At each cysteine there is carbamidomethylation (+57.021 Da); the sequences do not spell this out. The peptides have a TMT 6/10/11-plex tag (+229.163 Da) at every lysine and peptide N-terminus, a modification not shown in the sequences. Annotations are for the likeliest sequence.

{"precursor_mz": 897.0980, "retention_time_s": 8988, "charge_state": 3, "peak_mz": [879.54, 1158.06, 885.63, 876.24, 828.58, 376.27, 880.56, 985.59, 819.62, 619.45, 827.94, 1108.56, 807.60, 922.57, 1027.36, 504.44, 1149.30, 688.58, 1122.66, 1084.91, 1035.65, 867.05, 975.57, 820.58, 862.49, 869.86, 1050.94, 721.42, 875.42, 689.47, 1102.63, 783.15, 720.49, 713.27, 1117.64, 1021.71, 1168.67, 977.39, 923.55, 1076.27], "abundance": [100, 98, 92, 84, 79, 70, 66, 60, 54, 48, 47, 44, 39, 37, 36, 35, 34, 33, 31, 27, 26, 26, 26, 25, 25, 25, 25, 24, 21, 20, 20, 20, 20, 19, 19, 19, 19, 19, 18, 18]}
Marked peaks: 376.27 is y1, 504.44 is y3, 619.45 is y4, 720.49 is y5, 807.60 is y6, 922.57 is y7, 1035.65 is y8, 1108.56 is y18++, 688.58 is b4, 819.62 is b5, 1021.71 is b7, 1168.67 is b8, 827.94 is b12++, 985.59 is b15++, 875.42 is b13-H2O++, 820.58 is b5 M+1, 923.55 is y7 M+1
Peptide candidates: {"LMTIMDSM[+15.9949]NDQELDSTDGAK": "75%", "LMTIM[+15.9949]DSMNDQELDSTDGAK": "15%", "LM[+15.9949]TIMDSMNDQELDSTDGAK": "5%"}
Localization is not certain.
Source protein: Signal recognition particle subunit SRP54 (SRP54, P61011)
Protein's organism: Homo sapiens
Measured neutral mass: 2688.272 Da

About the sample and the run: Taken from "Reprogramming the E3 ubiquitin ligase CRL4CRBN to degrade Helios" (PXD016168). This one is from Homo sapiens. Sample details: run type: fraction series; strain: Jurkat; material: cells; health: T-cell acute lymphoblastic leukemia cell line; time: 4 hours; tmt channels: vehicle (DMSO) x3, ALV1 1 µM, ALV2 1 µM; fraction: 18. Proteolysis was carried out with trypsin. How were the spectra acquired? On Orbitrap Fusion Lumos, using CID. Fragment tolerance: 0.5 m/z.